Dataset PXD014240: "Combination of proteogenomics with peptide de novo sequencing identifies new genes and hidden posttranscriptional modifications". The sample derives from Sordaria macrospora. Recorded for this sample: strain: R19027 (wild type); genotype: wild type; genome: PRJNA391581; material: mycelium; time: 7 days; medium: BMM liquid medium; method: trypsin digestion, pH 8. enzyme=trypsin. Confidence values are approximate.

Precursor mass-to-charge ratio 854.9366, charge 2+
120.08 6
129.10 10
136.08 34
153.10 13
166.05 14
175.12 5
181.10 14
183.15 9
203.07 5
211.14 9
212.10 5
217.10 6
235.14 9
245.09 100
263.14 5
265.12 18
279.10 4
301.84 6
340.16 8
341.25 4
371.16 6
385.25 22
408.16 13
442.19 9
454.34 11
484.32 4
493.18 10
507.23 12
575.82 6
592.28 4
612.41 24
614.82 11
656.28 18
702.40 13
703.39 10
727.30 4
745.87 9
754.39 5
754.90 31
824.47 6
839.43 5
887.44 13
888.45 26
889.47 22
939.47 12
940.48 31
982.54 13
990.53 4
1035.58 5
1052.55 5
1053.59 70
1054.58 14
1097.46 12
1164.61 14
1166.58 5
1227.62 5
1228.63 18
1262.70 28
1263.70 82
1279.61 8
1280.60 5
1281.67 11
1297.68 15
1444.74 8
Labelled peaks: y1 +M[+15.9949] at 166.05 | y2 +V at 265.12 | y5 +PMY at 656.28 | y6 +A at 727.30 | y10 at 1097.46 | b3 +KVI at 341.25 | b4 +I at 454.34 | b6 +SA at 612.41 | b10 at 982.54 | b11 +A at 1053.59 | b12++ +P at 575.82 | b13 +M at 1281.67 | b14 +Y at 1444.74 | y5-CH4SO at 592.28 | b2-NH3 at 211.14 | b11-H2O at 1035.58 | internal PSAD at 371.16 | internal PSADA at 442.19 | Imm-Y at 136.08
Top candidate: KVIISAPSADAPMYVM[+15.9949] - confident
Mods: oxidation on M16; Formula: C76H125N17O23S2; Backbone bonds with an ion: 9 of 15; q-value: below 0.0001; Organism: Sordaria macrospora; Cleavage: one end was not made by the enzyme; Order taken from the database: K1-I3, S5-A6, P7-D10